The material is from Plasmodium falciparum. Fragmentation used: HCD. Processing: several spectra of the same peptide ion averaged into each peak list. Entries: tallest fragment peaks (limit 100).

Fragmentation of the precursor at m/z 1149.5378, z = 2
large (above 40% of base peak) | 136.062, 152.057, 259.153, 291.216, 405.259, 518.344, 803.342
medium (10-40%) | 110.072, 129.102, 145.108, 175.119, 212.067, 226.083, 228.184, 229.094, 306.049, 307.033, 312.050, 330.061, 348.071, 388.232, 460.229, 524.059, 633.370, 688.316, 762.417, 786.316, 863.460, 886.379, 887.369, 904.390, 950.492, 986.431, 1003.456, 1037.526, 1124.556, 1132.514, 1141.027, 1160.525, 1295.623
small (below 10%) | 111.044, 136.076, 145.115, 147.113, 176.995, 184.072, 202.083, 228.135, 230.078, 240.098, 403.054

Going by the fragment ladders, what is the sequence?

A precursor at m/z 1149.5378 with charge 2+ means a neutral mass of 2297.061 Da.

y ions, from the C-terminus, starting at water plus a proton (19.018):
y1 291.216: +272.198 = K(+144.10)
y2 405.259: +114.043 = N
y3 518.344: +113.085 = L/I
y4 633.370: +115.026 = D
y5 762.417: +129.047 = E
y6 863.460: +101.043 = T
y7 950.492: +87.032 = S
y8 1037.526: +87.034 = S
y9 1124.556: +87.030 = S
y11 1295.623: +171.067 = a gap that fits G + N (order open)
What remains between the final y ion and the whole peptide (MH+)? 1002.45 = residues not identified by this step

The b ladder begins at 1.007 (a proton) and is read from the N-terminus:
b1 259.153: +258.146 = N with the terminal +144.10
b3 460.229: +201.076 = a gap that fits N + S (order open)
b5 688.316: +228.087 = a gap that fits M + P, or N + N (order open)
b6 803.342: +115.026 = D
b7 904.390: +101.048 = T
b8 1003.456: +99.066 = V

What the steps support is (+144.10)-N{201.076}{228.087}DTV{171.067}SSSTEDLNK(+144.10); they leave the rest open. L stands for leucine or isoleucine, which have the same mass.

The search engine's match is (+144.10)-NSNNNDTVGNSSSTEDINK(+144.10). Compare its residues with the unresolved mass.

The gap of 201.076 is SN, calculated 201.075.
The gap of 228.087 is NN, calculated 228.086.
The gap of 171.067 is GN, calculated 171.064.
The peptide's calculated mass is 2297.061 Da.

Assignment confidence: almost certain
What each peak is:
mz,ion
145.108,intact tag
184.072,internal-SN-H2O
202.083,internal-SN
228.135,internal-IN
229.094,internal-NN
230.078,internal-ND
259.153,b1
291.216,y1
388.232,y2-NH3
405.259,y2
460.229,b3
518.344,y3
633.370,y4
688.316,b5
762.417,y5
786.316,b6-NH3
803.342,b6
863.460,y6
886.379,b7-H2O
887.369,b7-NH3
904.390,b7
950.492,y7
986.431,b8-NH3
1003.456,b8
1037.526,y8
1124.556,y9
1141.027,precursor-NH3^2+
1295.623,y11